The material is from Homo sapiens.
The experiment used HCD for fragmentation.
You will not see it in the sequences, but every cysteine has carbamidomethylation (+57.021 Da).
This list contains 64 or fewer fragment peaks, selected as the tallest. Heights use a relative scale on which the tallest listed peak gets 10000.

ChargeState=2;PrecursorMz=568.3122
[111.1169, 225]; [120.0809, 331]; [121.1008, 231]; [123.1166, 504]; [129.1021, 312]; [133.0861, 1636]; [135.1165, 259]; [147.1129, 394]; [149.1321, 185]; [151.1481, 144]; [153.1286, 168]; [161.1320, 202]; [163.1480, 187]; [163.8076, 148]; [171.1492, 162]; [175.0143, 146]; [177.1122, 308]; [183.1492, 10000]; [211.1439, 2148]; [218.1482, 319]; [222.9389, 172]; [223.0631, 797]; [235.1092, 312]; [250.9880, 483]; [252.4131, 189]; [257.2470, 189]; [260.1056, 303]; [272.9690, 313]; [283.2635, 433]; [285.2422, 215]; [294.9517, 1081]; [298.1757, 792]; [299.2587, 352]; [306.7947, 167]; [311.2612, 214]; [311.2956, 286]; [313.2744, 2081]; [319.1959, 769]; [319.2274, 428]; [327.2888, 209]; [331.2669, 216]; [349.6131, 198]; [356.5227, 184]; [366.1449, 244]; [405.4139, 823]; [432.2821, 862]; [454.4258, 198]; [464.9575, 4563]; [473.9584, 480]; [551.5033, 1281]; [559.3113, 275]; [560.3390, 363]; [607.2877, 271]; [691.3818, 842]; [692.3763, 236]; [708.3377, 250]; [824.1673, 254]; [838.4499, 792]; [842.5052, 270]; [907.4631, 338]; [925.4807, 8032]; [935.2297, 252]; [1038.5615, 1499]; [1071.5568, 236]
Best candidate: PISFMQLTAK [99%]
Calculated mass: 1134.6107 Da; Precursor mass error: -0.8 ppm; Intensity explained: 57%; Backbone bonds with an ion: 9 of 9; Source protein: Coatomer subunit beta (COPB1, P53618); Species: Homo sapiens; Neutral mass: 1134.610 Da
Matched peaks:
120.0809 → immonium F
129.1021 → y1-H2O
147.1129 → y1
183.1492 → a2
211.1439 → b2
218.1482 → y2
235.1092 → internal SF
260.1056 → internal MQ
298.1757 → b3
319.1959 → y3
366.1449 → internal SFM
432.2821 → y4
559.3113 → precursor-H2O 2+
560.3390 → y5
691.3818 → y6
838.4499 → y7
907.4631 → y8-H2O
925.4807 → y8
1038.5615 → y9